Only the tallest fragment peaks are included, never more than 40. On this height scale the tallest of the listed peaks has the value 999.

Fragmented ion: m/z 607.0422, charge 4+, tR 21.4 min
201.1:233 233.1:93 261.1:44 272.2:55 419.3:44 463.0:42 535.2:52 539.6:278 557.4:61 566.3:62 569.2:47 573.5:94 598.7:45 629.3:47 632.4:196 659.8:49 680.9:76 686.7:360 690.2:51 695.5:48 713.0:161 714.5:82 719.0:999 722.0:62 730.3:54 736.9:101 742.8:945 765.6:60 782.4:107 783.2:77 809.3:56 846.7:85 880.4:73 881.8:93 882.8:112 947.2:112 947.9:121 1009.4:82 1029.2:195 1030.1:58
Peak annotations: y17+++ = 719.0, y18+++ = 742.8, y16+++ = 686.7, b14+++ = 539.6, b2 = 201.1, y15+++ = 632.4, y16++ = 1029.2, y15++ = 947.9, y12++ = 782.4, y14++ = 881.8, y13++ = 846.7, y8 = 1009.4, y7 = 880.4, y4 = 566.3, y6 = 809.3, b3 = 272.2, y5 = 695.5, y9++ = 569.2, y3 = 419.3
Best hit: SIAPYMAKHC(+57.02)EKEANEFMLR
Confidence: 99%
Modifications: carbamidomethylation on C10 | Chemical formula: C105H165N29O31S3 | Monoisotopic mass: 2424.1388 Da | Error: +0.4 ppm | Share of listed intensity explained: 73% | Protein: NADH dehydrogenase [ubiquinone] 1 alpha subcomplex subunit 8 (ndua-8, Q9BL03) | Taxon: Caenorhabditis elegans | Stretches of unproven order: S1-I2, H9-E11, M18-R20

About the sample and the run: In terms of species, the sample is from Caenorhabditis elegans. The study profiles the amyloid proteome of Caenorhabditis elegans, comparing wild-type (N2) worms with an mstr strain. Amyloids were enriched from young adult worms and analysed by bottom-up proteomics. Recorded for this sample: strain: N2; genotype: wild type; material: whole worms; time: young adult; extract: amyloid enrichment (water-recovered, NaCl-precipitated insoluble fraction). The digestion used trypsin. Spectra were recorded on Orbitrap Fusion Lumos using HCD fragmentation. Fragment masses are of low resolution, good to about 0.5 m/z.